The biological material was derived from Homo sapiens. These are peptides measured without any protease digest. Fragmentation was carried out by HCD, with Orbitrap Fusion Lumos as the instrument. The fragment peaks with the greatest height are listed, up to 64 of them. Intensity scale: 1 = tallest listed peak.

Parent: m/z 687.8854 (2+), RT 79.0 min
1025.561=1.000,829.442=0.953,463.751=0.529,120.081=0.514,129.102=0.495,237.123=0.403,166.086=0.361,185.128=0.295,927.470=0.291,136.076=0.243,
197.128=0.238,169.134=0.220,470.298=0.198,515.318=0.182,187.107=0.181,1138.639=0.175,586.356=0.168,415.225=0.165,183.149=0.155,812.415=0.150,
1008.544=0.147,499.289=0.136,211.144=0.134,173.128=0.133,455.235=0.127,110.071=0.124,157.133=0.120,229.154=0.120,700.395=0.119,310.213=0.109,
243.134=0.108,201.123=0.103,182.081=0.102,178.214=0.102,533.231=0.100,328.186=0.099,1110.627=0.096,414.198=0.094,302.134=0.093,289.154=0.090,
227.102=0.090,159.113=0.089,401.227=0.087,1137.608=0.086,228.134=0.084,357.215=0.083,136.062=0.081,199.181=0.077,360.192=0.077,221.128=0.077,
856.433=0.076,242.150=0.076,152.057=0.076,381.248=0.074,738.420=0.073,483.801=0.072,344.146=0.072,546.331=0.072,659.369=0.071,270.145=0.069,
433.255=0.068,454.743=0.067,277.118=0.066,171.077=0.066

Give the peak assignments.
{"166.086": "y1", "237.123": "y2", "546.331": "y5", "515.318": "b5", "586.356": "b6", "700.395": "b7", "829.442": "b8", "415.225": "b8 2+", "463.751": "b9 2+", "1025.561": "b10", "1138.639": "b11", "270.145": "b3-H2O", "812.415": "b8-NH3", "454.743": "b9-H2O 2+", "455.235": "b9-NH3 2+", "1008.544": "b10-NH3", "157.133": "int(LA-CO)", "169.134": "int(PV-CO)", "173.128": "int(SL-CO)", "185.128": "int(LA)", "197.128": "int(PV)", "201.123": "int(SL)", "227.102": "int(EP)", "310.213": "int(PVL)", "381.248": "int(PVLA)", "414.198": "int(VANE)", "120.081": "imm F"}

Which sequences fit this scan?
SSLKVANEPVLAF
Confidence: 99%

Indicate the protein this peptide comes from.
Delta-1-pyrroline-5-carboxylate dehydrogenase, mitochondrial (ALDH4A1, P30038), residues 28 to 40.

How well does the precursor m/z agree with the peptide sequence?
Error +0.6 ppm vs. calculated m/z 687.8850.

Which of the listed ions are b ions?
b5, b6, b7, b8, b9, b10 and b11.

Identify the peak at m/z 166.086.
m/z 166.086 is labelled y1, which refers to the last residue (F), charge 1+.